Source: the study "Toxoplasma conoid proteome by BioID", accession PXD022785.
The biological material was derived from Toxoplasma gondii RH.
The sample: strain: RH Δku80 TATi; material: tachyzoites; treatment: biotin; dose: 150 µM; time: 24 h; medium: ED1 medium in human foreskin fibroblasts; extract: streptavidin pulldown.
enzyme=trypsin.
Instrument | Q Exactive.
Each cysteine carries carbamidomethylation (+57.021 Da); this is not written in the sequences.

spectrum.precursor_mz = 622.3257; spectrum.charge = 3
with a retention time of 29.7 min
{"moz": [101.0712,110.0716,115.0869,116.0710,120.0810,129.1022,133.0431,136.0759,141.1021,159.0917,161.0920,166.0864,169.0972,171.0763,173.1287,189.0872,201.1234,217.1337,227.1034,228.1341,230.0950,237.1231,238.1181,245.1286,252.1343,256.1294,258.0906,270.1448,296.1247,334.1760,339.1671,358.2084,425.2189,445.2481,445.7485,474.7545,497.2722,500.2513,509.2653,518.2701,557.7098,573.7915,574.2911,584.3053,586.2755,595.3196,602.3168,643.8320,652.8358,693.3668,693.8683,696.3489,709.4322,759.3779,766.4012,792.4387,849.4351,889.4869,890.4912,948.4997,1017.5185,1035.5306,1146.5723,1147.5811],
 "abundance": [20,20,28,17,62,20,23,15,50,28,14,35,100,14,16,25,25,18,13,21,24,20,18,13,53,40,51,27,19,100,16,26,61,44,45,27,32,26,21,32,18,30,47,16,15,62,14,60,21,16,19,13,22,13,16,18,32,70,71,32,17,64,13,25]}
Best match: RHLVDNNVSPATVQPAF [0.99]
Calculated mass: 1863.9591 Da
Mass error: -2.1 ppm
Matched intensity: 43%
Cleavages seen: 8 of 16
From protein: Myosin-A (O00934)
Species: Toxoplasma gondii
Order not fixed by the main ion series: R1-N7, P10-A11, V13-Q14
What each peak is:
mz,ion
166.09,y1
237.12,y2
334.18,y3
849.44,b7
425.22,b7++
948.50,b8
474.75,b8++
1035.53,b9
518.27,b9++
602.32,b11++
652.84,b12++
766.40,b14++
1017.52,b9-H2O
509.27,b9-H2O++
643.83,b12-H2O++
693.37,b13-H2O++
238.12,int(SPA-H2O)
252.13,int(PAT-H2O)
256.13,int(SPA)
270.14,int(PAT)
497.27,int(PATVQ)
101.07,imm(Q)
110.07,imm(H)
120.08,imm(F)
693.87,b13-H2O++ M+1